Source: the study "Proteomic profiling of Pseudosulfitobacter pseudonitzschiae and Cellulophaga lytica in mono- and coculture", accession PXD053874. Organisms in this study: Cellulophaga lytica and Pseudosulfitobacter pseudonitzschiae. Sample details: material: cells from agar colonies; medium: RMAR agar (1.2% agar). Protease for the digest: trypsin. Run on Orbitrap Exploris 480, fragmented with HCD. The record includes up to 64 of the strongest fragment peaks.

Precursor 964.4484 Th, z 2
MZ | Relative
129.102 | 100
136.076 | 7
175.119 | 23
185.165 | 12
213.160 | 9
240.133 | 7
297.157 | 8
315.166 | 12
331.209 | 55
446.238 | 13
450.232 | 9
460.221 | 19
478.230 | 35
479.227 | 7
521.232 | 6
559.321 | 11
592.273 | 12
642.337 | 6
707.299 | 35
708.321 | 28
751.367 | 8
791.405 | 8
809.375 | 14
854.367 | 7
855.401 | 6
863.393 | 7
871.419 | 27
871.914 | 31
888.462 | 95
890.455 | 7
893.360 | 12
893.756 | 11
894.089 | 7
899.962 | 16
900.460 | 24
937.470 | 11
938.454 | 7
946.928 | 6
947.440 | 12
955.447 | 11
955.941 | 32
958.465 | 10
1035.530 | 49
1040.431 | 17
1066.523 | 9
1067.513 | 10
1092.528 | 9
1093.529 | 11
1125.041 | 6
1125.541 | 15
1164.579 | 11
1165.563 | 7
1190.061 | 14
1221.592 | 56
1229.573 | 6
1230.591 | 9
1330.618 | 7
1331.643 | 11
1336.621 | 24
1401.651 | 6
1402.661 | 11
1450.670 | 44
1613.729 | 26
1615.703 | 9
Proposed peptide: GEKYNDGEFPTMLDGVR
Certainty: near certain, 99%
Modified residues: none; Formula: C83H126N22O29S; Theoretical neutral mass: 1926.8782 Da; Mass error: +2.1 ppm; Explained intensity: 60%; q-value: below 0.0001
Annotated peaks:
- imm Y, 136.076
- y1, 175.119
- b3-H2O, 297.157
- b3, 315.166
- y3, 331.209
- y4, 446.238
- a4, 450.232
- b4-H2O, 460.221
- b4, 478.230
- KYND internal, 521.232
- y5, 559.321
- b5, 592.273
- b6, 707.299
- y7, 791.405
- y15++, 871.419
- y15++ M+1, 871.914
- y8, 888.462
- b8, 893.360
- precursor-H2O++, 955.447
- precursor-NH3++, 955.941
- y9, 1035.530
- b9, 1040.431
- y10, 1164.579
- y11, 1221.592
- y12, 1336.621
- y13, 1450.670
- y14, 1613.729